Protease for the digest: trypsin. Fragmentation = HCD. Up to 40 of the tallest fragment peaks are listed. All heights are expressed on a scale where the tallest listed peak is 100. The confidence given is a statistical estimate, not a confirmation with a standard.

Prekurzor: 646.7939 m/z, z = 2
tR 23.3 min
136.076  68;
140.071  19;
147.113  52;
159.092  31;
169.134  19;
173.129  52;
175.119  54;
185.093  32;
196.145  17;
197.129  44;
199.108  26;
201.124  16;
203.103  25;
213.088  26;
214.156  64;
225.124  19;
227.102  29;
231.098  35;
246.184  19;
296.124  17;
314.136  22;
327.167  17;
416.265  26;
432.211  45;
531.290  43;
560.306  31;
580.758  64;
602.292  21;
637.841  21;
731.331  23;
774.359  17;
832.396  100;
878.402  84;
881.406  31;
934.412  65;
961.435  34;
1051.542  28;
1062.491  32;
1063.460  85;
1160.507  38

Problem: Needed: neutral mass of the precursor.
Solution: First m/z − 1.00728, then × 2: 1291.573 Da.

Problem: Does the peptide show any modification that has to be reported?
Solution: No, there is none to report.

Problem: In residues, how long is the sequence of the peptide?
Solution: The peptide is 10 residues long.

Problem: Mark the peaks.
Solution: y1 at 175.119 | y3 at 416.265 | y4 at 531.290 | y6 at 832.396 | y7 at 961.435 | y8 at 1062.491 | b2 at 231.098 | b2-H2O at 213.088 | b3-H2O at 314.136 | a2 at 203.103 | Imm-W at 159.092

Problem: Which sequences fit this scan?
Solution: ETTEWDDLQR, probability 99%

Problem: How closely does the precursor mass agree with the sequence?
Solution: m/z (calc) = 646.7913; error = +4.0 ppm.